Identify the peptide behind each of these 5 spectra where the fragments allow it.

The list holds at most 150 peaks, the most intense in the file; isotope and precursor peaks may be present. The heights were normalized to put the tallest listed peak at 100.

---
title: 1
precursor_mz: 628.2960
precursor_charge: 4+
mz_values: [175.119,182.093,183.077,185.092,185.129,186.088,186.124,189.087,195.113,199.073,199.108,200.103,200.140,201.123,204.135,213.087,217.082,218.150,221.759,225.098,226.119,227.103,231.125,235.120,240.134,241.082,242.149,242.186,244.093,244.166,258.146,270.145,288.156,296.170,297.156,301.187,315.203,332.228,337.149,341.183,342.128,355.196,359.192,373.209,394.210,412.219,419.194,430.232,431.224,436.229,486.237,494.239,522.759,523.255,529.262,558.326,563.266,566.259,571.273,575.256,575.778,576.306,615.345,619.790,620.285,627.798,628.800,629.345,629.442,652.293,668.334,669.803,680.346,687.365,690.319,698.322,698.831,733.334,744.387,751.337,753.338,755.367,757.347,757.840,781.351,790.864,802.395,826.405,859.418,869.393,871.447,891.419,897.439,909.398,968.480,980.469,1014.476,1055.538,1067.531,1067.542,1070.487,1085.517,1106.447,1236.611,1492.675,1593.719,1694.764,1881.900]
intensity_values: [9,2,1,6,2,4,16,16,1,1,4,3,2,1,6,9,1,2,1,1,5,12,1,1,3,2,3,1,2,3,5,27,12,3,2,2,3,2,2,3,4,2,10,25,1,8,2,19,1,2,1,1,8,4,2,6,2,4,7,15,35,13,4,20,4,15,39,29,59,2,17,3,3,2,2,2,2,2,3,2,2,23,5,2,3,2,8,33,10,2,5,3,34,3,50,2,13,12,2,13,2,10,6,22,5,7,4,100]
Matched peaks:
373.209	y3 +PEK
558.326	y4 +K(cam)
615.345	y5 +G
744.387	y6 +E
859.418	y7 +D
494.239	y8++ +Q
522.759	y9++ +G
757.347	y13++
186.088	b2 +QG
869.393	b8
669.803	b12++
258.146	y2-H2O
355.196	y3-H2O
296.170	b3-H2O
297.156	b3-NH3
394.210	b4-NH3
652.293	b6-NH3
781.351	b7-NH3
980.469	b9-NH3
753.338	b14-H2O++
Potential peptides: {"QGKPEEEAKPDEQGQDEGK(cam)PEK": "15%", "QGKPEEEAKPDE(cam)QGQDEGKPEK": "10%", "QGKPEEEAKPD(cam)EQGQDEGKPEK": "5%"}
Localization is not certain.

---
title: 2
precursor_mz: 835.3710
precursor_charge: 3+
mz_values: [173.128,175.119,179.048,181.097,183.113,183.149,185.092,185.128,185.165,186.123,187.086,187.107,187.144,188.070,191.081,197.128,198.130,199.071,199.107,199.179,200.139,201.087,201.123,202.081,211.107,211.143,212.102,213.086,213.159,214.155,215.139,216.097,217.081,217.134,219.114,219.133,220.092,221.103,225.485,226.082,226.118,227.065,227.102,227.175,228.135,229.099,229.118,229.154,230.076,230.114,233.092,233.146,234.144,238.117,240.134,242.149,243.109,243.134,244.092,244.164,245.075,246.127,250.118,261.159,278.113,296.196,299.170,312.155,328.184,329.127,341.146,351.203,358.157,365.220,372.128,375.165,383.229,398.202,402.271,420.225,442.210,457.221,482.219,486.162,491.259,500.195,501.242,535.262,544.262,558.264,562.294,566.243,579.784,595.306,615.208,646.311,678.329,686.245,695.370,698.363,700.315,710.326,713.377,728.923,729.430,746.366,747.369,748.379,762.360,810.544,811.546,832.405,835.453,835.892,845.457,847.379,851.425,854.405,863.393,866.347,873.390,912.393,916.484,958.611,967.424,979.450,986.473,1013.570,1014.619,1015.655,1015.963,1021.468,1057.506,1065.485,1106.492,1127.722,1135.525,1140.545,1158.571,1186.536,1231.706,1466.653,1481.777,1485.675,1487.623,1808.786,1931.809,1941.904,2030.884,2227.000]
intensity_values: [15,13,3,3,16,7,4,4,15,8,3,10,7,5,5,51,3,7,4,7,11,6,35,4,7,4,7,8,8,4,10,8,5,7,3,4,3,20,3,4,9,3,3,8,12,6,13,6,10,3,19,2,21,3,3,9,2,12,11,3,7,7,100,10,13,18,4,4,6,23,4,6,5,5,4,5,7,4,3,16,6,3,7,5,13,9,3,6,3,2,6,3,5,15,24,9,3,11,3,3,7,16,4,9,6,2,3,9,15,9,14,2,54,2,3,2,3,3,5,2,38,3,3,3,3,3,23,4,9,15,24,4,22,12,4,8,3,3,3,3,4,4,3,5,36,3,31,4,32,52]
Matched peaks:
234.144	y2 +SK
420.225	y3 +W
491.259	y4 +A
562.294	y5 +A
748.379	y6 +W
863.393	y7 +D
1106.492	y9 +QD
1487.623	y12 +PFD(na)
866.347	y14++ +ED
1931.809	y16 +SI
2030.884	y17 +V
1065.485	y18++ +V
2227.000	y19 +P
278.113	b2 +NY
375.165	b3 +P
1186.536	y20-H2O++
250.118	a2
296.196	internal PVV
383.229	internal PVVS
Potential peptides: {"NYPVVSIEDPFDQDDWAAWSK, carrying a sodium ion in place of a proton (+21.982 Da) at an undetermined site": "90%"}

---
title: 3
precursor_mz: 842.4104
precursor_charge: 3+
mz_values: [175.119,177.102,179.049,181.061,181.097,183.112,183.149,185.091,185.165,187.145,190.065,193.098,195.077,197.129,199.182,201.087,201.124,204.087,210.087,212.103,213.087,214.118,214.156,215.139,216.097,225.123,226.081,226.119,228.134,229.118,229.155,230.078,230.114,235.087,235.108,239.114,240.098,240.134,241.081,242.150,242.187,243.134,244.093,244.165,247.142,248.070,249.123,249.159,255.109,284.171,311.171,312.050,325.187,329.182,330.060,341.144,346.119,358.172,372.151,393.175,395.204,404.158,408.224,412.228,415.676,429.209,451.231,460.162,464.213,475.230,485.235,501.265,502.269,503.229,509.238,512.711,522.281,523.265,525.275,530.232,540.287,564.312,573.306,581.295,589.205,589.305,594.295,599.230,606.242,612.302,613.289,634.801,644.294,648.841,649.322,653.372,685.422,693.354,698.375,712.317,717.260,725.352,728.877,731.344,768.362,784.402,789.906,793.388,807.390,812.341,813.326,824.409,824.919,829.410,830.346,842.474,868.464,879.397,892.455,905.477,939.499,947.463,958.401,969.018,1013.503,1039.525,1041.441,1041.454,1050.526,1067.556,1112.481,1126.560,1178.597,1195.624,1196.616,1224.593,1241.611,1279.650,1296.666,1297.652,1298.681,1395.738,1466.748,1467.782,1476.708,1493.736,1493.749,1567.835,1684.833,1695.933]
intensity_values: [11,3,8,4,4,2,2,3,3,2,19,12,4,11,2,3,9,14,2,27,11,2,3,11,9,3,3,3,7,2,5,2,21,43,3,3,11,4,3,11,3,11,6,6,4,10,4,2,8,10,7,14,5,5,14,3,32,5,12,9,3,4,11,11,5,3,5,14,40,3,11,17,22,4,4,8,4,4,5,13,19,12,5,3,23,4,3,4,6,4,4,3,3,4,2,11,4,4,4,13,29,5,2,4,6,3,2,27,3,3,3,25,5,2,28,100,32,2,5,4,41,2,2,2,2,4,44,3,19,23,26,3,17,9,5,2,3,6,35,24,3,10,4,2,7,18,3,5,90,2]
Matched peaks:
284.171	y2 +HK
412.228	y3 +Q
540.287	y4 +Q
653.372	y5 +I
868.464	y7 +SQ
939.499	y8 +A
1067.556	y9 +Q
1195.624	y10 +Q
1296.666	y11 +T
648.841	y11++
1395.738	y12 +V
698.375	y12++
1466.748	y13 +A
1567.835	y14 +T
784.402	y14++
969.018	y17++ +QLQ
346.119	b2 +(cam)-C(cam)Q
460.162	b3 +N
589.205	b4 +E
717.260	b5 +Q
830.346	b6 +L
958.401	b7 +Q
395.204	y3-NH3
522.281	y4-H2O
523.265	y4-NH3
1050.526	y9-NH3
525.275	y9-H2O++
1178.597	y10-NH3
589.305	y10-H2O++
1279.650	y11-NH3
812.341	b6-H2O
813.326	b6-NH3
1041.441	b8-H2O
1112.481	b9-H2O
190.065	a1
311.171	internal VTQ-H2O
329.182	internal VTQ
358.172	internal TQQ
372.151	internal QNE
429.209	internal TQQA
485.235	internal NEQL
Potential peptides: {"(cam)-C(cam)QNEQLQTAVTQQASQIQQHK": "75%"}

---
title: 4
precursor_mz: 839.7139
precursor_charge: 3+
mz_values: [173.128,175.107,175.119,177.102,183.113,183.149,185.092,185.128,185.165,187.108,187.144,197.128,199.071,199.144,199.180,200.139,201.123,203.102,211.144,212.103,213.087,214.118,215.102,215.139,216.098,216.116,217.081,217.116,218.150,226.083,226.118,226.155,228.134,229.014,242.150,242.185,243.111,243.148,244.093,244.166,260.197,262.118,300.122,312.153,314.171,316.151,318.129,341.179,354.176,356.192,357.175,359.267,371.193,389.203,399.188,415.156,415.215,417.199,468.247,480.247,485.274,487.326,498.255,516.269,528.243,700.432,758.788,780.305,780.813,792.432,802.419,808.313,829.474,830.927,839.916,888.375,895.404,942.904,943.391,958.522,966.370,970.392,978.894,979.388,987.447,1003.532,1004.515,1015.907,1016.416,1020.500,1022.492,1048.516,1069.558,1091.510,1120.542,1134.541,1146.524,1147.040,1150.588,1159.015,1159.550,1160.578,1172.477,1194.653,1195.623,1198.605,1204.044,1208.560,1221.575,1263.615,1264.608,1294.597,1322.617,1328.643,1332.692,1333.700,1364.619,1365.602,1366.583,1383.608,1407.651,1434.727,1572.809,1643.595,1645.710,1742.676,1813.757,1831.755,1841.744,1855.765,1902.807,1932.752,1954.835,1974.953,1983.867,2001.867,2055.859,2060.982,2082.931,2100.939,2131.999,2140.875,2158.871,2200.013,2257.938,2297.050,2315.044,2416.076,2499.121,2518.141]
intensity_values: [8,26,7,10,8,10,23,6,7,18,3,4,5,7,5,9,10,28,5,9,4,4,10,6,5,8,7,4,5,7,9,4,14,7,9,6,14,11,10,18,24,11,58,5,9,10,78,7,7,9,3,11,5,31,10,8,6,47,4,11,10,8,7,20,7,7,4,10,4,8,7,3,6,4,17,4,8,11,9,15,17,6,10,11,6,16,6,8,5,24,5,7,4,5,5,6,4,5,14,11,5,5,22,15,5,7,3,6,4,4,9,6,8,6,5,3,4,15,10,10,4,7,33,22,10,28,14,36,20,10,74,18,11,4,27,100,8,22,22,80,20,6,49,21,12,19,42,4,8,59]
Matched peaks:
260.197	y2 +LK
359.267	y3 +V
487.326	y4 +Q
244.166	y4++
700.432	y6 +NV
829.474	y7 +E
958.522	y8 +E
1160.578	y10 +SD
1645.710	y14
1831.755	y16 +GE
1902.807	y17 +A
2001.867	y18 +V
2100.939	y19 +V
2200.013	y20 +V
2315.044	y21 +D
2416.076	y22 +T
1208.560	y22++
203.102	b2 +TT
318.129	b3 +D
417.199	b4 +V
516.269	b5 +V
1172.477	b11
2158.871	b20
2257.938	b21 +V
242.185	y2-H2O
1328.643	y12-NH3
1813.757	y16-H2O
942.904	y17-H2O++
943.391	y17-NH3++
1983.867	y18-H2O
2082.931	y19-H2O
1091.510	y20-H2O++
2297.050	y21-H2O
185.092	b2-H2O
300.122	b3-H2O
399.188	b4-H2O
498.255	b5-H2O
2140.875	b20-H2O
175.107	a2
389.203	a4
187.108	internal DV-CO
199.071	internal TD-H2O
199.144	internal VV
200.139	internal VQ-CO
214.118	internal NV
215.102	internal DV
216.098	internal EN-CO
217.081	internal TD
226.083	internal EN-H2O
228.134	internal VQ
244.093	internal EN
314.171	internal DVV
316.151	internal TDV
357.175	internal VAGE
Potential peptides: {"TTDVVVAGEFDQGSDEENVQVLK + a calcium ion in place of two protons (+37.947 Da) (site open)": "90%"}

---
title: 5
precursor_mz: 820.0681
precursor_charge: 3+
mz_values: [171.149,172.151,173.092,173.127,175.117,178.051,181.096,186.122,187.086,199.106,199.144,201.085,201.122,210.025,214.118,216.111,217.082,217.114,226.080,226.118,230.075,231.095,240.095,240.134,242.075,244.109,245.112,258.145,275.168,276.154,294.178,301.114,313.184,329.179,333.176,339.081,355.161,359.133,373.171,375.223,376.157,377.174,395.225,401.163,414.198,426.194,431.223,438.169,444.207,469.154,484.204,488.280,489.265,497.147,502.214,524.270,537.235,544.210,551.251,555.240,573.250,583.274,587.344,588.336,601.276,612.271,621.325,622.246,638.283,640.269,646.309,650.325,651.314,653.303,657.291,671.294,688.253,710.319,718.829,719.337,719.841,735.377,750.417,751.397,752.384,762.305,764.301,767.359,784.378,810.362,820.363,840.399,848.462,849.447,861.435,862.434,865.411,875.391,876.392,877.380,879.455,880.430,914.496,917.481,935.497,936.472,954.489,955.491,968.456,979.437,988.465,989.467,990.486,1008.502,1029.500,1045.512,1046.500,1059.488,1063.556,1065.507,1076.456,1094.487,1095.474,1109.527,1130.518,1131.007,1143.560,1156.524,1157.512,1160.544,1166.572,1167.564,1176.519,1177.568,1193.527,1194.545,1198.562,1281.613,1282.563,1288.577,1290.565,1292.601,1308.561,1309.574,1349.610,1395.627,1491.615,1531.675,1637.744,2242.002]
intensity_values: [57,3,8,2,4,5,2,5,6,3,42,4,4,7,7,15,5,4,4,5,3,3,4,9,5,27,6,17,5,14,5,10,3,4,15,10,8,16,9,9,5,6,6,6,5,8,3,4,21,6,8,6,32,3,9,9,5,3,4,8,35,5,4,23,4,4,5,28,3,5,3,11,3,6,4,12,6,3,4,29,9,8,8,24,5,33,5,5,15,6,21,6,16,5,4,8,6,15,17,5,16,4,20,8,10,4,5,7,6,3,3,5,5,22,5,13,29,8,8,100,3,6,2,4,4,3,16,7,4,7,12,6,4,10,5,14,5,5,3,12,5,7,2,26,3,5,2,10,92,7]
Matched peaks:
276.154	y2 +Q(deam)K
375.223	y3 +V
489.265	y4 +N
588.336	y5 +V
751.397	y6 +Y
879.455	y7 +Q
1008.502	y8 +E
1109.527	y9 +T
1166.572	y10 +G
1281.613	y11 +D
1395.627	y12 +N
1130.518	y20++
199.144	b2 +VV
621.325	b6
735.377	b7 +N
848.462	b8 +L
935.497	b9 +S
1063.556	b10 +Q
1292.601	b12 +ND
1156.524	b21++
258.145	y2-H2O
862.434	y7-NH3
990.486	y8-H2O
979.437	y17-NH3++
2242.002	y20-H2O
917.481	b9-H2O
1160.544	b11-NH3
171.149	a2
313.184	internal VNV
329.179	internal LSQ
172.151	a2 isotope
Potential peptides: {"VVVGEHNLSQNDGTEQYVNVQ(deam)K": "95%"}
Calculated mass: 2457.1772 Da; Share of listed intensity explained: 26%

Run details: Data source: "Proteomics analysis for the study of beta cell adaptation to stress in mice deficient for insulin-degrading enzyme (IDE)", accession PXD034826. Sample from Mus musculus. Proteins were digested with trypsin. The instrument was timsTOF. The software merged each recognised isotope cluster into one peak at charge 1.